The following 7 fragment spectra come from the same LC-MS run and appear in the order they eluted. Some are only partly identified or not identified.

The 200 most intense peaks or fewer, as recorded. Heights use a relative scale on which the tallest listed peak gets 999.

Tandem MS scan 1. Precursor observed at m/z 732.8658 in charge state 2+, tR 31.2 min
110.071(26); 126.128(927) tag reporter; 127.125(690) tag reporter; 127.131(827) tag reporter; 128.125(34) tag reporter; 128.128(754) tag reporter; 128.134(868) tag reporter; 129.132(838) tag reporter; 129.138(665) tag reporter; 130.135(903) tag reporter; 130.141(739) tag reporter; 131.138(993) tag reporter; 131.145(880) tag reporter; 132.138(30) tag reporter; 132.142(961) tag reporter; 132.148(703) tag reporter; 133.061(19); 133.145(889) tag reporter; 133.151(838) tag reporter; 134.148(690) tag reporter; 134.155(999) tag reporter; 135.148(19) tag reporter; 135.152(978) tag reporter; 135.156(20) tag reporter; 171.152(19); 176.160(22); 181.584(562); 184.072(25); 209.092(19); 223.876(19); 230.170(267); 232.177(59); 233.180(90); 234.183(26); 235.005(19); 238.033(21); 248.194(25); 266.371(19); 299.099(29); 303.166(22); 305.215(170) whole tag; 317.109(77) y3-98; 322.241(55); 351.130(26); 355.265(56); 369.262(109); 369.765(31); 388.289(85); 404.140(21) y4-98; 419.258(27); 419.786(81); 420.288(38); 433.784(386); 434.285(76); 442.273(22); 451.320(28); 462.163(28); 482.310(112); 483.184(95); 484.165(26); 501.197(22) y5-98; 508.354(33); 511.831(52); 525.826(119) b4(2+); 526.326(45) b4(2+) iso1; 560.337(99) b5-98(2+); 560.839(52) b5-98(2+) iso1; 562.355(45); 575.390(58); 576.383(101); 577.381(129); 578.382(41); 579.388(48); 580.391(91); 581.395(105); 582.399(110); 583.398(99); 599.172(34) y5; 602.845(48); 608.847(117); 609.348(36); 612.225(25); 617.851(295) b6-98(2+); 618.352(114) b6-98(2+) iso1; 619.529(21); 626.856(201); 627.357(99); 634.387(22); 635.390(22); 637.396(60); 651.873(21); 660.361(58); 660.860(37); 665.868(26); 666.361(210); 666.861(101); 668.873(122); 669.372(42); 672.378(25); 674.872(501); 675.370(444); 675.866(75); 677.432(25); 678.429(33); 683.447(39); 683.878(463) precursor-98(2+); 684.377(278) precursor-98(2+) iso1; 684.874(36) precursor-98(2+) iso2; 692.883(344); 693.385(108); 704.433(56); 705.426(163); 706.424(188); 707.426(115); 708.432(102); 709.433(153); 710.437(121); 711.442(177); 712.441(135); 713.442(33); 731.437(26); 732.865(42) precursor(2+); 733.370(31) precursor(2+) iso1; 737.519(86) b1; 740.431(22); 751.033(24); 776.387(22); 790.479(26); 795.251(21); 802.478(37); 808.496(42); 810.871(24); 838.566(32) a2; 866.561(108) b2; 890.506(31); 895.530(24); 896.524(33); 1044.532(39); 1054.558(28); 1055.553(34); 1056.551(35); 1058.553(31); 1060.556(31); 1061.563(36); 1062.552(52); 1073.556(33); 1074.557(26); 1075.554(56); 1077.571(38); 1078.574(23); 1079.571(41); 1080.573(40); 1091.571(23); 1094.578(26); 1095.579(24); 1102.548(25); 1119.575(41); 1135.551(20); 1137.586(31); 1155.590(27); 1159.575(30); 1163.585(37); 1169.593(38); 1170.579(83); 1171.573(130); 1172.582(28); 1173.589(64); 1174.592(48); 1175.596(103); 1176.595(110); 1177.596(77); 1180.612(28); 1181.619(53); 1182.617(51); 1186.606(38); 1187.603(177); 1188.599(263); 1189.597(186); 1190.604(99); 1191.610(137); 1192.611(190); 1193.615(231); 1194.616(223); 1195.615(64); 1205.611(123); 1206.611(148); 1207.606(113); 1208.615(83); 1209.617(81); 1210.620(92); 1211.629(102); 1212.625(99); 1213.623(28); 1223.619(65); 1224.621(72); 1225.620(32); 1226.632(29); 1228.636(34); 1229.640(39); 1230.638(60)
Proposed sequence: (tmtpro)-K(tmtpro)EPSS(ph)DN 85% or another sequence or form 15%
Explained intensity: 58%
Source protein: Rho GTPase-activating protein, putative (PF3D7_1007200, Q8IJX0)
Residues: 587-593
Species: Plasmodium falciparum

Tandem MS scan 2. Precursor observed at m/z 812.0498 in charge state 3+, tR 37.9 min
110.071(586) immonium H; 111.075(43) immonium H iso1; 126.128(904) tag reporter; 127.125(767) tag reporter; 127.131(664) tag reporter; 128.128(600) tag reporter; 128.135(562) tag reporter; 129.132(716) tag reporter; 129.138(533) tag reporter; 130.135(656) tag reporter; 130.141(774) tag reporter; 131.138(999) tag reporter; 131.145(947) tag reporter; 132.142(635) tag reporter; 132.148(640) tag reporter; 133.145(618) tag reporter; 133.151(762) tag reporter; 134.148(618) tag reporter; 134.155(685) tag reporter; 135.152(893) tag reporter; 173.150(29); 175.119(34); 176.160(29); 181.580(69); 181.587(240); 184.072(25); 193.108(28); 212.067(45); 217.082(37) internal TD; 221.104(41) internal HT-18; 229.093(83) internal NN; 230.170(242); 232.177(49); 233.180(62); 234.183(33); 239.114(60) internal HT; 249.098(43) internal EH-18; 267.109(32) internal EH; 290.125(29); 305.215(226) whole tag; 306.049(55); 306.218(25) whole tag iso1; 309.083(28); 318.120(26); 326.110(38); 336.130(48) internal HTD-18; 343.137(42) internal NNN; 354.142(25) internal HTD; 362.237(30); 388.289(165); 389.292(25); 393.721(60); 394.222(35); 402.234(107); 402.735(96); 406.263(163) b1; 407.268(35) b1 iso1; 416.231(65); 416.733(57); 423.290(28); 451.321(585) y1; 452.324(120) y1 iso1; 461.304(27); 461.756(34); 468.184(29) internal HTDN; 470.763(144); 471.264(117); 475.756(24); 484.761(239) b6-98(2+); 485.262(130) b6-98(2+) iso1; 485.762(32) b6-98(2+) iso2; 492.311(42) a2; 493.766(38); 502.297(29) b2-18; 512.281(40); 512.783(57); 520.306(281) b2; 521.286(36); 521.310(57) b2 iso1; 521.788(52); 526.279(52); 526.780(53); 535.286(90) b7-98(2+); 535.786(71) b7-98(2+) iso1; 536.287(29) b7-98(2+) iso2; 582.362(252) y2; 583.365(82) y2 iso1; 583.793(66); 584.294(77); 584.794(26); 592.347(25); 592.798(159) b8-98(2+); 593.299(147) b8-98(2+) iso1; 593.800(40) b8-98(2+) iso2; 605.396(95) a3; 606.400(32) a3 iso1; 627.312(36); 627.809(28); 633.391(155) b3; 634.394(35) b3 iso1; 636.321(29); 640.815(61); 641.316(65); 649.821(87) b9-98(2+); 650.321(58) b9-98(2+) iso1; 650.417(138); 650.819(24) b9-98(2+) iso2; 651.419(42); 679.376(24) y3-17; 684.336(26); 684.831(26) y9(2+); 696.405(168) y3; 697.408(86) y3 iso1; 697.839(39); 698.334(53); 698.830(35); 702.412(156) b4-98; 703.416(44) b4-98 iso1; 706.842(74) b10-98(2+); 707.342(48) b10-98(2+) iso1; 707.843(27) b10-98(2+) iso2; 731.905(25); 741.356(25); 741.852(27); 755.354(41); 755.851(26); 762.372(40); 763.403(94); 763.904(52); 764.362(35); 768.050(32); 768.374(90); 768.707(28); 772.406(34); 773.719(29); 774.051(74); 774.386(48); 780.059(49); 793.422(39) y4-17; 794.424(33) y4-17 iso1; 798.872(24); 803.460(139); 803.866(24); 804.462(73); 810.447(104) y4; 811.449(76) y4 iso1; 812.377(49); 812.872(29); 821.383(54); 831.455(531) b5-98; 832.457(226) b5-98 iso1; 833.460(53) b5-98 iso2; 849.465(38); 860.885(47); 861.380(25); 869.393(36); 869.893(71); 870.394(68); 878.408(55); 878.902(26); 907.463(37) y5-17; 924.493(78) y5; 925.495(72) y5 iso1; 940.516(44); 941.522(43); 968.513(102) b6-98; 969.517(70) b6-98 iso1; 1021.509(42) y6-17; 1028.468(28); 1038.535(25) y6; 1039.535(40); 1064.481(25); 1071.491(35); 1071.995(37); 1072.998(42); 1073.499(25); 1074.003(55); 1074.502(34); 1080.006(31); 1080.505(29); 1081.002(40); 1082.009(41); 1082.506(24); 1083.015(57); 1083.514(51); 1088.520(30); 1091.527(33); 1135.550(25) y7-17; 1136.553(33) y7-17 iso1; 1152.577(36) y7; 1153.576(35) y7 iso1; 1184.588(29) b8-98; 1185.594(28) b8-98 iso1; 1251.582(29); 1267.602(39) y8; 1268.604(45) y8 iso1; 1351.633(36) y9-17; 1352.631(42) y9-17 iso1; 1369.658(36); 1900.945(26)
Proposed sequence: (tmtpro)-TNIS(ph)EHTDNNNNNMK(tmtpro) 95%
Explained intensity: 78%
Source protein: Uncharacterized protein (PF3D7_1313800, C0H5B3)
Residues: 844-858
Species: Plasmodium falciparum

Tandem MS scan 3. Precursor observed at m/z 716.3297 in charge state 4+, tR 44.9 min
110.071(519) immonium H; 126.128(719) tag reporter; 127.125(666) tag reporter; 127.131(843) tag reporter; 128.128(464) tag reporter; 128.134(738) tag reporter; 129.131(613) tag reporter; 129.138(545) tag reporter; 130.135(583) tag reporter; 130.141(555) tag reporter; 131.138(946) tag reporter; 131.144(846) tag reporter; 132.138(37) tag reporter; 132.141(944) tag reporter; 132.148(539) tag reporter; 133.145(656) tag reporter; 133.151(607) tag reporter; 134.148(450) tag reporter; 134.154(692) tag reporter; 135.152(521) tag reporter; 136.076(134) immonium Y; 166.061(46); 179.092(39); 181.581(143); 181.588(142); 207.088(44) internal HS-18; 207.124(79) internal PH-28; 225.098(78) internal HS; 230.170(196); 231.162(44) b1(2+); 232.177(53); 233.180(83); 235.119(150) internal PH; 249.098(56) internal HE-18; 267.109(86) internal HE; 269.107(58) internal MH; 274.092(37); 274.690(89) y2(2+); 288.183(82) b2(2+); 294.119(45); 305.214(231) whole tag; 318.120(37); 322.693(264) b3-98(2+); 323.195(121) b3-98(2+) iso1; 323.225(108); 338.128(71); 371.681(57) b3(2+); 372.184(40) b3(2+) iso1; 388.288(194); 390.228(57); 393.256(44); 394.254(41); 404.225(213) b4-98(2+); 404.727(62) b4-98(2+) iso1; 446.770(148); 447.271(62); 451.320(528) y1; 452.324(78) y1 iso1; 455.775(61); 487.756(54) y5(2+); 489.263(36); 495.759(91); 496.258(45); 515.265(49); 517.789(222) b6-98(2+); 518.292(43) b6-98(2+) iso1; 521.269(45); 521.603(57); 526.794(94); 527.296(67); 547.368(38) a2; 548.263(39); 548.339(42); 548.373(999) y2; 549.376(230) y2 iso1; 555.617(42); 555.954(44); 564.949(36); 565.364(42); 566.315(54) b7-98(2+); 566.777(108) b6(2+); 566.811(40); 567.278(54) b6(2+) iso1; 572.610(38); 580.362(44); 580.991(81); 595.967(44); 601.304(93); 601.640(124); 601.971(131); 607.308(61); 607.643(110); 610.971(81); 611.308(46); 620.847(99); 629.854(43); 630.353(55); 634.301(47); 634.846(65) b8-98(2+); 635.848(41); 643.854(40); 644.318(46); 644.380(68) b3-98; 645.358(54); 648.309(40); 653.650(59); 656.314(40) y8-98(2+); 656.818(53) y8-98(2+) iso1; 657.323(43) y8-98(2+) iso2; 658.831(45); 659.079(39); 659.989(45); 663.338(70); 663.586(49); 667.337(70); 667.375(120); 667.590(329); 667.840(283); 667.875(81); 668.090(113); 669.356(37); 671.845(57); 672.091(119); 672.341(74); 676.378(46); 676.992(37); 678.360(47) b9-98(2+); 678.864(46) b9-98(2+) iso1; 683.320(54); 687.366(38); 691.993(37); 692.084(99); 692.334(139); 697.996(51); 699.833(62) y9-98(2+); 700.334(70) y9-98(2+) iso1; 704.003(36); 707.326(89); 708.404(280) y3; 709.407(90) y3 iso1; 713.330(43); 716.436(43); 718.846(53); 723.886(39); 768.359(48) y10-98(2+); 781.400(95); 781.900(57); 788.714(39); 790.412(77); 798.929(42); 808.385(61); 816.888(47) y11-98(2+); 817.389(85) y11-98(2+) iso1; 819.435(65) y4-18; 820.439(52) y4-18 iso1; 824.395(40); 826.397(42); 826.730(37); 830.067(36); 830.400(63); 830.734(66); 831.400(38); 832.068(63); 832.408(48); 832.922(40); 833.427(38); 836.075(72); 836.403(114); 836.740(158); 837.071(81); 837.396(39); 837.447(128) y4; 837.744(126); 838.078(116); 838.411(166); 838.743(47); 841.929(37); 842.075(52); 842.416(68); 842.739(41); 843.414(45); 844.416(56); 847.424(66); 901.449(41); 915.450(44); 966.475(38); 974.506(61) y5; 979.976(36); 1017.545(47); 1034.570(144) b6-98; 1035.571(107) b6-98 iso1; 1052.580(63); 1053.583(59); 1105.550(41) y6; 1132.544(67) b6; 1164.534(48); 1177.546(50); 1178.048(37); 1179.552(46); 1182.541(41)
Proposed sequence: (tmtpro)-RNS(ph)YINPHSHS(ph)MHEC(cam)PK(tmtpro) 90% or (tmtpro)-RNS(ph)YINPHS(ph)HSMHEC(cam)PK(tmtpro) 10%
The peaks do not settle the modification site.
Explained intensity: 68%
Source protein: Pv-fam-g protein (PF3D7_1455300, Q8IKS5)
Residues: 573-589
Species: Plasmodium falciparum

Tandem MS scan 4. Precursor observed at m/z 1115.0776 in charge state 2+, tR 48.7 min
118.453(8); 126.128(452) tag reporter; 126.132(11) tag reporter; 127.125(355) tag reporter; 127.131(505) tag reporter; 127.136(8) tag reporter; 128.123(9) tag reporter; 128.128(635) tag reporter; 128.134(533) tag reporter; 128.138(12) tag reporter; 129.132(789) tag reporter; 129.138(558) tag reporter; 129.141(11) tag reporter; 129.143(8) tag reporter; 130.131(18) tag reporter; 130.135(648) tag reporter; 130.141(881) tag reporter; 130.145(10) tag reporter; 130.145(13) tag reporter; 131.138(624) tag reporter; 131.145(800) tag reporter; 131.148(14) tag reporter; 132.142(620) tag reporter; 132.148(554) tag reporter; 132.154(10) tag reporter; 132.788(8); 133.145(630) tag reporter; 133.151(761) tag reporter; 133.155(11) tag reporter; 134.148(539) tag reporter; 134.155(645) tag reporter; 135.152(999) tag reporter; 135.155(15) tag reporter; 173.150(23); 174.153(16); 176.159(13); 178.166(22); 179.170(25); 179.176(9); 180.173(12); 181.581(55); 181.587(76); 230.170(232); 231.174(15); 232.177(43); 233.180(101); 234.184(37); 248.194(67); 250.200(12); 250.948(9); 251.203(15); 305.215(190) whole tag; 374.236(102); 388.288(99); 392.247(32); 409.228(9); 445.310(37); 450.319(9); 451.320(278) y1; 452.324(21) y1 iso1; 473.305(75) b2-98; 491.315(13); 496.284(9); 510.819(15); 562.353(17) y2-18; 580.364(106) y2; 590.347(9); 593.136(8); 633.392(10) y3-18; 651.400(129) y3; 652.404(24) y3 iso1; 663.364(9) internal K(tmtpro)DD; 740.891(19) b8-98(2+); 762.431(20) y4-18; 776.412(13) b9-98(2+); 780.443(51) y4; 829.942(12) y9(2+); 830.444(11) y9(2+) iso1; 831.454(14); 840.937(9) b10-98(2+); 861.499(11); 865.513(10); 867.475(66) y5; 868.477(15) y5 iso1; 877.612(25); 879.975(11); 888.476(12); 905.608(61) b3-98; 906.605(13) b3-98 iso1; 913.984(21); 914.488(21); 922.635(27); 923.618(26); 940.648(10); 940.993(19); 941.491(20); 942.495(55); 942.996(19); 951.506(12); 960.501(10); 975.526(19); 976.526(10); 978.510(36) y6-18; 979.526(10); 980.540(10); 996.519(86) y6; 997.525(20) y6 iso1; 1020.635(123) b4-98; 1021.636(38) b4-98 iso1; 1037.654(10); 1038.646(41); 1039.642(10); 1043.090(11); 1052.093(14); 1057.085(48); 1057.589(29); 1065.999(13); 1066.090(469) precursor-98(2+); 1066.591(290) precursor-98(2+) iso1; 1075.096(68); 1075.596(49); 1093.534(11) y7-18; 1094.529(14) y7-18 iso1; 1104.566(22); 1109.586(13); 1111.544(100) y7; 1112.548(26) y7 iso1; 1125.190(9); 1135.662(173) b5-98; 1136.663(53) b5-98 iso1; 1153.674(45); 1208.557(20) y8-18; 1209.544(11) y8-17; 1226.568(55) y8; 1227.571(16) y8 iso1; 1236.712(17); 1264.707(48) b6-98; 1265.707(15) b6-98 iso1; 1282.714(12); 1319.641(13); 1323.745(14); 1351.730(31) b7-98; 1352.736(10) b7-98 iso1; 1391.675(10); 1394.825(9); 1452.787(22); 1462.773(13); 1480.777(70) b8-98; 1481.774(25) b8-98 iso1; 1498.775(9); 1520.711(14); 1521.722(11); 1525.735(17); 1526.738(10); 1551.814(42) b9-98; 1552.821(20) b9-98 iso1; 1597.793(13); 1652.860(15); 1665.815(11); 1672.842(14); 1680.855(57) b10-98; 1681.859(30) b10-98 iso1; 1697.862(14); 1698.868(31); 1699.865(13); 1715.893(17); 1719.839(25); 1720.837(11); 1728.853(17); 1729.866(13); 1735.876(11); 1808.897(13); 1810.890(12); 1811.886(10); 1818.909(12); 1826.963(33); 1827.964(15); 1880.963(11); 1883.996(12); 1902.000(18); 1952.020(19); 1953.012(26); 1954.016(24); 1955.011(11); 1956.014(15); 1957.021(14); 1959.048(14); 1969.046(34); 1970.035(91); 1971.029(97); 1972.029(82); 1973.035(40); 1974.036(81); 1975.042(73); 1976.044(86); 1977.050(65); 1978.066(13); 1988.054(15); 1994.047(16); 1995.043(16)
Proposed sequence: (tmtpro)-S(ph)VK(tmtpro)DDESEAEK(tmtpro) 99%
Explained intensity: 82%
Source protein: RNA-binding protein musashi, putative (PF3D7_0916700, Q8I2Y5)
Residues: 89-99
Species: Plasmodium falciparum

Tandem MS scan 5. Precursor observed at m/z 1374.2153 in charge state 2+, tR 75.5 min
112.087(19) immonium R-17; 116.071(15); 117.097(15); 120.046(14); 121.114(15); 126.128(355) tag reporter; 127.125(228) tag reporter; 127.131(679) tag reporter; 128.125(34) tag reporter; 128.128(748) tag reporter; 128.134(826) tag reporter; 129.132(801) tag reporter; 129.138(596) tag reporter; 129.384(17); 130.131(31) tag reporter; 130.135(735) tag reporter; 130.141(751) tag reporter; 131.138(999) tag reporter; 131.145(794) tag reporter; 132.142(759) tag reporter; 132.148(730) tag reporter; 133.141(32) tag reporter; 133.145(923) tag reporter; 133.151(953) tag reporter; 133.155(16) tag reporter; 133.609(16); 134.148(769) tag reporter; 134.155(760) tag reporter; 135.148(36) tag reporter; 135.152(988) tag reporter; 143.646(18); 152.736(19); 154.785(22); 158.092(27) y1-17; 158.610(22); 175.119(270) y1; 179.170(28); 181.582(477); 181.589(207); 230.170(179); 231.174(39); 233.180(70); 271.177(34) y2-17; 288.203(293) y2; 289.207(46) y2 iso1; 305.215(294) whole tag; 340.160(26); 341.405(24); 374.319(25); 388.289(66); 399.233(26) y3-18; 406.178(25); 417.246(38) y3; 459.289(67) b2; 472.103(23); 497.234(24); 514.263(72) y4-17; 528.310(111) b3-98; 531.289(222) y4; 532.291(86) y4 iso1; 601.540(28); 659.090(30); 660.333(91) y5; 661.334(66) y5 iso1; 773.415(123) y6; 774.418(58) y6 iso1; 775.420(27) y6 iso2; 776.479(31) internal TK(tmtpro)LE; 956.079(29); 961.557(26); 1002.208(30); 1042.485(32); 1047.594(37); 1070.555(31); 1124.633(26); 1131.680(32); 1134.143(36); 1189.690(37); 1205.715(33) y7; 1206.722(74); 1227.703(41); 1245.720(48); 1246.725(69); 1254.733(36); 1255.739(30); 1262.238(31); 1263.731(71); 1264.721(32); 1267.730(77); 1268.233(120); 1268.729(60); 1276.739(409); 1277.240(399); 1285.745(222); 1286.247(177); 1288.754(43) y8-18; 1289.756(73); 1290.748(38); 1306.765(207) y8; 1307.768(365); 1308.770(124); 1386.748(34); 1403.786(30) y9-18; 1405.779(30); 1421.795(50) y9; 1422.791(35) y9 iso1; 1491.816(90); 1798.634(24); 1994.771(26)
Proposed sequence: (tmtpro)-PGS(ph)TK(tmtpro)S(ph)DTK(tmtpro)LENEIR 60% or (tmtpro)-PGS(ph)T(ph)K(tmtpro)SDTK(tmtpro)LENEIR 20% or (tmtpro)-PGS(ph)TK(tmtpro)SDT(ph)K(tmtpro)LENEIR 10%
The peaks do not settle the modification site.
Source protein: DNA/RNA-binding protein ALBA2 (ALBA2, Q8IDN4)
Residues: 2-16
Species: Plasmodium falciparum

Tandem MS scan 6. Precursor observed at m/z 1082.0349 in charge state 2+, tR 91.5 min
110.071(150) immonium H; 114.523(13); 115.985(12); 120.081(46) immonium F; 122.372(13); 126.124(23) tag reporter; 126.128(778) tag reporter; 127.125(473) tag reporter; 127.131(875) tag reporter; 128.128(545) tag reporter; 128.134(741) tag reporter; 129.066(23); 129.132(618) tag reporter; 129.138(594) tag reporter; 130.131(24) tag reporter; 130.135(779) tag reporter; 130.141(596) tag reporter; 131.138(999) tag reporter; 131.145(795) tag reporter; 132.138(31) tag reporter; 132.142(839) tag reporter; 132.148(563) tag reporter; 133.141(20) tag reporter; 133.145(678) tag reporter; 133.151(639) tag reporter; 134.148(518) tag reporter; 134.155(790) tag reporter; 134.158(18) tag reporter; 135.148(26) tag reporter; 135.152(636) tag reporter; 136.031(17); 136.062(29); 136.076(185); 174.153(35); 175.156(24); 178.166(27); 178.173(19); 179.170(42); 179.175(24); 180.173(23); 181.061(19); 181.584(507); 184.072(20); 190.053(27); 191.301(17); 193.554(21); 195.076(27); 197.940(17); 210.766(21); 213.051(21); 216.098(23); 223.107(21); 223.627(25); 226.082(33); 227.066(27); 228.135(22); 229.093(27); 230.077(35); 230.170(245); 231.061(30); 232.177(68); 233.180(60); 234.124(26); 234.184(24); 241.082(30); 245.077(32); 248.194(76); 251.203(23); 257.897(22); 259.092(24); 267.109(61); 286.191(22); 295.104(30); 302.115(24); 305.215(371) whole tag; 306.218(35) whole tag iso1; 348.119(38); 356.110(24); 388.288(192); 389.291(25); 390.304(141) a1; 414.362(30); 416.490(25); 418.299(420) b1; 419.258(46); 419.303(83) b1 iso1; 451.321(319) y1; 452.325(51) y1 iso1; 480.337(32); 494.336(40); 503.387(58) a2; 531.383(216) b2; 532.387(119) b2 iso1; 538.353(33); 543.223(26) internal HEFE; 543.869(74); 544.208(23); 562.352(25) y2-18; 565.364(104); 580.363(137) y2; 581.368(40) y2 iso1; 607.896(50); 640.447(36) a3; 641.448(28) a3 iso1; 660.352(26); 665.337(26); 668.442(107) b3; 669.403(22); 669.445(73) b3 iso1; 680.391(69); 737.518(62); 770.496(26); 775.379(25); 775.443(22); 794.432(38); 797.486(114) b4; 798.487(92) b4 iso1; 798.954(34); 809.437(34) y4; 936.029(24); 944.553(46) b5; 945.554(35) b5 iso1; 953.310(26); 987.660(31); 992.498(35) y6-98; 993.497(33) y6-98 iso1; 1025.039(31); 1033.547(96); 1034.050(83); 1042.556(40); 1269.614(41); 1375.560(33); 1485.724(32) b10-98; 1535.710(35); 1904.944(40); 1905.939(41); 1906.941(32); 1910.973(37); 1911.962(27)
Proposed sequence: (tmtpro)-LIHEFES(ph)NNDEK(tmtpro) 99%
Explained intensity: 80%
Source protein: Bromodomain protein, putative (PF3D7_1234100, Q8I581)
Residues: 2312-2323
Species: Plasmodium falciparum

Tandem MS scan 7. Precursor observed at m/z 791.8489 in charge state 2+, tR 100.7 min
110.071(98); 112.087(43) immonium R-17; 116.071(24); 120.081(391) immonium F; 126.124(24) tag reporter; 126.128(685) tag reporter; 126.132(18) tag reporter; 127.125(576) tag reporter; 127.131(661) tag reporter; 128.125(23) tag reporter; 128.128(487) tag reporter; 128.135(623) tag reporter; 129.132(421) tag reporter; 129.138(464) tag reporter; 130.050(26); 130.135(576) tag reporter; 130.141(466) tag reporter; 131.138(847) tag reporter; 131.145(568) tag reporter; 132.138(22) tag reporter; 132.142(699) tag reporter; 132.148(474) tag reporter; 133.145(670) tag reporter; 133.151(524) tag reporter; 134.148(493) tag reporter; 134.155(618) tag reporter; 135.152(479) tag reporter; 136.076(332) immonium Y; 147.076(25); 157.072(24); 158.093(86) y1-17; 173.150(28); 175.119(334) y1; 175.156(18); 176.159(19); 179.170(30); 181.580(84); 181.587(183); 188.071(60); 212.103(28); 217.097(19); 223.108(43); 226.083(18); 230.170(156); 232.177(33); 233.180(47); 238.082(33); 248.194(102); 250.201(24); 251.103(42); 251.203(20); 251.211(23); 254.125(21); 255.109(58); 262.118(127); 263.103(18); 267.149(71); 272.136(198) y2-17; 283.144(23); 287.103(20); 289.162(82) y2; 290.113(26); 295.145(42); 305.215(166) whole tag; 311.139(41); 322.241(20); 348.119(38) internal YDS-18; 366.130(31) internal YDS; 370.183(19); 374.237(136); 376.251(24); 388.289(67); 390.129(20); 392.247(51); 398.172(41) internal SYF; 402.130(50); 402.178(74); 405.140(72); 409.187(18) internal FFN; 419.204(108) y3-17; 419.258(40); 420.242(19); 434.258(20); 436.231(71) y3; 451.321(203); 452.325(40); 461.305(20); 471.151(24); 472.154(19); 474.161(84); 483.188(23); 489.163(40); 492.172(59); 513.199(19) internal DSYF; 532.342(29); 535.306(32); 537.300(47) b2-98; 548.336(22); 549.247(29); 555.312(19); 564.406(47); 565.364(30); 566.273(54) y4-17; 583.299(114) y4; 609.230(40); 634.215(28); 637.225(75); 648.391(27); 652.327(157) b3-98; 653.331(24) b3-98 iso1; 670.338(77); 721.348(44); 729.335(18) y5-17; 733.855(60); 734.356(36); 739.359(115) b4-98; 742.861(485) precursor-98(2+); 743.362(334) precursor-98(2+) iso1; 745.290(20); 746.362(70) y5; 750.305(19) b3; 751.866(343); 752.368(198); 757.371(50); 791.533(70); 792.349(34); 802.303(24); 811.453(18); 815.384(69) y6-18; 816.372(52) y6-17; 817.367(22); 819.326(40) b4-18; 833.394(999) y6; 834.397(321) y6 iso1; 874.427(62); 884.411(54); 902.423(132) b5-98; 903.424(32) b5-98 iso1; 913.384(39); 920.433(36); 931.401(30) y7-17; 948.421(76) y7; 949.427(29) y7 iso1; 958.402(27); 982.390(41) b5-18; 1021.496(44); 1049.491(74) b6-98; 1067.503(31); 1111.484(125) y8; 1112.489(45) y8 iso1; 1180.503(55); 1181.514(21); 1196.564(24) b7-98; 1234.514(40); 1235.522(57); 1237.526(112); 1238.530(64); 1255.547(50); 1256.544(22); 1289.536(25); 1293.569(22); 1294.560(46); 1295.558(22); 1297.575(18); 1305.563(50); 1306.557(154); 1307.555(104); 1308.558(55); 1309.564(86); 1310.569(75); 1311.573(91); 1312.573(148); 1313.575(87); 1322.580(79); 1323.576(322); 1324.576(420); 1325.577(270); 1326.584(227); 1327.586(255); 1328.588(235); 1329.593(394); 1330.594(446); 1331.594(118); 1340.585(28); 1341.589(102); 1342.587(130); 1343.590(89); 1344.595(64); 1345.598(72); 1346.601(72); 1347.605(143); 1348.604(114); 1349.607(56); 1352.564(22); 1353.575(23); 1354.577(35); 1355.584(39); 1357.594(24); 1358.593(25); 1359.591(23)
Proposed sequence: (tmtpro)-S(ph)YDSYFFNR 99%
Explained intensity: 62%
Source protein: Sentrin-specific protease 2, putative (PF3D7_0801700, C0H4Y4)
Residues: 1401-1409
Species: Plasmodium falciparum

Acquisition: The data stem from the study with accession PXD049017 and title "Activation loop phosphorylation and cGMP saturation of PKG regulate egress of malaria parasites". The specimen is from Plasmodium falciparum 3D7. The study examines how stimulation loop phosphorylation (T695) and cGMP binding regulate the Plasmodium falciparum cGMP-dependent protein kinase PKG during egress. Schizonts from a PKG-GFP control line and rapamycin-treated T695A and T695E mutant lines were synchronised with compound 2, released for 15 minutes, and profiled by TMTpro 18-plex phosphoproteomics. All conditions are mixed in each run. Experimental condition: strain: 3D7; material: schizonts; treatment: compound 2 for 2 h then washout for 15 min; extract: phosphopeptides (SMOAC TiO2 and Fe-NTA), high pH reversed-phase fraction; tmt mix: PKG-GFP control, pkg T695A and pkg T695E lines (rapamycin treated), 3 biological x 2 technical replicates; fraction: 4. The protein sample was treated with trypsin for digestion. Data were collected with HCD fragmentation on Orbitrap Eclipse.